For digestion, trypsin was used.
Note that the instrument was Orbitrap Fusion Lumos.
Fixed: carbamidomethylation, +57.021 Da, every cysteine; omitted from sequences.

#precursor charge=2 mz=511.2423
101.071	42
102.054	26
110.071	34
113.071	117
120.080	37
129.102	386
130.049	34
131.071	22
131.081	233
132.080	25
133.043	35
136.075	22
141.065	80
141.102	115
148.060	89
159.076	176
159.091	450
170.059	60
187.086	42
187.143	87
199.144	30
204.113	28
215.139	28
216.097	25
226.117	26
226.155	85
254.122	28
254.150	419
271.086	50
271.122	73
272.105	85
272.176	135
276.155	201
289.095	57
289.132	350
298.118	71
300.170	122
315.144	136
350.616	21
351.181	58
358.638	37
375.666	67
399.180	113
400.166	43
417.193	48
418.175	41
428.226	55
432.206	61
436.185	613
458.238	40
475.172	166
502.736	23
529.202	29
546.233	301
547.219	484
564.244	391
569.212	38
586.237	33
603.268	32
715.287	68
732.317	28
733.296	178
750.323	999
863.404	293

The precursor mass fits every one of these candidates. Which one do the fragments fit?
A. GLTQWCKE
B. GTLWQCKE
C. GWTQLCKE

Choose B, GTLWQCKE.

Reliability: 0.99
Peak annotations: 148.060 -> y1 | 276.155 -> y2 | 436.185 -> y3 | 564.244 -> y4 | 750.323 -> y5 | 375.666 -> y5++ | 863.404 -> y6 | 432.206 -> y6++ | 159.076 -> b2 | 458.238 -> b4 | 130.049 -> y1-H2O | 418.175 -> y3-H2O | 546.233 -> y4-H2O | 547.219 -> y4-NH3 | 732.317 -> y5-H2O | 733.296 -> y5-NH3 | 141.065 -> b2-H2O | 254.150 -> b3-H2O | 131.081 -> a2 | 187.143 -> int. TL-CO | 215.139 -> int. TL | 272.176 -> int. LW-CO | 289.095 -> int. QC | 289.132 -> int. CK | 300.170 -> int. LW | 315.144 -> int. WQ | 417.193 -> int. QCK | 428.226 -> int. LWQ | 475.172 -> int. WQC | 603.268 -> int. WQCK | 101.071 -> immonium Q | 102.054 -> immonium E | 133.043 -> immonium C(cam) | 159.091 -> immonium W